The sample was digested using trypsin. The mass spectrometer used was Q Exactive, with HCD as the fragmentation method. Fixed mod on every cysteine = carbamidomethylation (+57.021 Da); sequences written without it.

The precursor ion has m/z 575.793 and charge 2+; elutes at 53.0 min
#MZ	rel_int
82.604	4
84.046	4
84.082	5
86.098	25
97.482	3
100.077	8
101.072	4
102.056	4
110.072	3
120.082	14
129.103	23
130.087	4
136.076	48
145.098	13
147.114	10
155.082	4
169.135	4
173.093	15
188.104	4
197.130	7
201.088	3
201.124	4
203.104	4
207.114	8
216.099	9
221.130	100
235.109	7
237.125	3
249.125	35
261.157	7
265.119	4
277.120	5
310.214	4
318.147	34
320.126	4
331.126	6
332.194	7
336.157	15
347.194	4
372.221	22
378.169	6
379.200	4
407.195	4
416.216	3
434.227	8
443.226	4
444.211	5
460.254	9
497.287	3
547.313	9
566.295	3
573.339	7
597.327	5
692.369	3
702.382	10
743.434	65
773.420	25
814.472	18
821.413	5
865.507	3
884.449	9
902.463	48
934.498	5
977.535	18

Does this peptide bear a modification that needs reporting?
No, none.

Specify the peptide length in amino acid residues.
The peptide is 10 residues long.

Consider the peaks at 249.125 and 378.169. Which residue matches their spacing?
Delta = 129.044; match: glutamate (E) (residue mass 129.043).

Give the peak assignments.
- 84.046: imm E-H2O
- 84.082: imm K-NH3
- 86.098: imm L/I
- 101.072: imm Q
- 102.056: imm E
- 120.082: imm F
- 129.103: y1-H2O
- 130.087: y1-NH3
- 147.114: y1
- 173.093: int. EA-CO
- 201.088: int. EA
- 221.130: a2
- 249.125: b2
- 261.157: y2
- 277.120: int. FE
- 332.194: y3
- 378.169: b3
- 443.226: y4-NH3
- 460.254: y4
- 573.339: y5
- 702.382: y6
- 773.420: y7
- 884.449: y8-H2O
- 902.463: y8

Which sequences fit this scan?
1) TFEAEIQANK [very high, 99%]